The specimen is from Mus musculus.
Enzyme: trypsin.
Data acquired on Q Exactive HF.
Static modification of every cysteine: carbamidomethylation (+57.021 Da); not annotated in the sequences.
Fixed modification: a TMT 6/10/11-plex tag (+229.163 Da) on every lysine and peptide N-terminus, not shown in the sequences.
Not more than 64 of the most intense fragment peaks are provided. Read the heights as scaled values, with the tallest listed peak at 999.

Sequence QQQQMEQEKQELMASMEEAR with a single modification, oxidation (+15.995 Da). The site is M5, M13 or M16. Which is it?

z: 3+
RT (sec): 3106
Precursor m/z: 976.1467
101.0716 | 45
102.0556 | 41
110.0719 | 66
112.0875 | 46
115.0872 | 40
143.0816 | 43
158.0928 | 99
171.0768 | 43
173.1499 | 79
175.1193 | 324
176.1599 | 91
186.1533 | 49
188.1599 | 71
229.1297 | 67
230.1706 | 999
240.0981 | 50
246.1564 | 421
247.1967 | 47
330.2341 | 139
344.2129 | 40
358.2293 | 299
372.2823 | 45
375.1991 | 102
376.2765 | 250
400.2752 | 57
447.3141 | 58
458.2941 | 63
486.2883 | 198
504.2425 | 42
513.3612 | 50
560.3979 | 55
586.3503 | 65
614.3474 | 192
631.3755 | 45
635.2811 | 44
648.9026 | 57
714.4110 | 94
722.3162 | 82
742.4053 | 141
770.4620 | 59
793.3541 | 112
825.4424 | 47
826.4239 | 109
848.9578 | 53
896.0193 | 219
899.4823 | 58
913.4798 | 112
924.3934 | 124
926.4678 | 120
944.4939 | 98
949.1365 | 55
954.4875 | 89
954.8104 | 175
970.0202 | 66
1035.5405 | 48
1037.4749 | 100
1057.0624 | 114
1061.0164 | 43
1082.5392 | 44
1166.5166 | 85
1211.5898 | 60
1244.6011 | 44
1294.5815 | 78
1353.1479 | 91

The evidence from y12 2+ at 826.4239, y8 at 924.3934 and y9 at 1037.4749 fits M5 and not M13. ion(s): y7 at 793.3541, y12 2+ at 826.4239 and y8 at 924.3934 | fits: M5 | does not fit: M16. Site assignment: M5 (QQQQM[+15.9949]EQEKQELMASMEEAR).

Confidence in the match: 0.99
Fragment matches:
tag ion 230.1706
y2 246.1564
y1 175.1193
b1 358.2293
b2 486.2883
b3 614.3474
p-CH4SO 3+ 954.8104
b4 742.4053
a1 330.2341
y8 924.3934
y7 793.3541
y12 2+ 826.4239
y3 375.1991
y9 1037.4749
y1-NH3 158.0928
a4 714.4110
b6-CH4SO 954.4875
y10 1166.5166
y6 722.3162
y11 1294.5815
y2-NH3 229.1297
a3 586.3503
a2 458.2941
b8-CH4SO 1211.5898
b5-CH4SO 825.4424
R-NH3 immonium 112.0875
Q immonium 101.0716
y5 635.2811
b7-CH4SO 1082.5392
y4 504.2425
E immonium 102.0556